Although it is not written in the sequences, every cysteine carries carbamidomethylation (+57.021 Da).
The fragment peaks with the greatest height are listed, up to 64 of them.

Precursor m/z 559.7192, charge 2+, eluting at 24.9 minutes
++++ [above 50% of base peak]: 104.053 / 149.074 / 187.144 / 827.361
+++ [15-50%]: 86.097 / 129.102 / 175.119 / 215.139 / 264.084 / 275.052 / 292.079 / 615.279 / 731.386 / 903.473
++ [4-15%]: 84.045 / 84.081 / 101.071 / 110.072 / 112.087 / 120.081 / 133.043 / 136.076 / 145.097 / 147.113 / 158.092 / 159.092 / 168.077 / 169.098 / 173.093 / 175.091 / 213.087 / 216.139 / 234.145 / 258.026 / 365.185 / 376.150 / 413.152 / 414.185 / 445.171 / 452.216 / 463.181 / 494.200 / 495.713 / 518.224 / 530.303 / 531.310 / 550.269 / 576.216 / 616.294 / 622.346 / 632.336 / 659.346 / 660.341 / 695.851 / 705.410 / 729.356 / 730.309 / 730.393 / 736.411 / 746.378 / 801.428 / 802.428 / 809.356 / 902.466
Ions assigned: 147.113 -> y(1) | 234.145 -> y(2) | 365.185 -> y(3) | 452.216 -> y(4) | 615.279 -> y(5) | 730.309 -> y(6) | 827.361 -> y(7) | 414.185 -> y(7)^2+ | 494.200 -> y(8)^2+ | 292.079 -> b(2) | 129.102 -> y(1)-18 | 809.356 -> y(7)-18 | 264.084 -> a(2) | 376.150 -> internal PDY | 463.181 -> internal PDYS | 84.081 -> imm. K-17 | 104.053 -> imm. M | 133.043 -> imm. C(cam) | 136.076 -> imm. Y
Peptide call: MCPDYSMSK (99%)
PTMs: only the fixed ones
Precursor mass error: -0.3 ppm
Explained intensity: 39%
Bond coverage: 8 of 8
Taxon: Frankia alni

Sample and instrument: The sample originates from Frankia alni ACN14a. For digestion, trypsin was used. What were the spectra measured on? Q Exactive.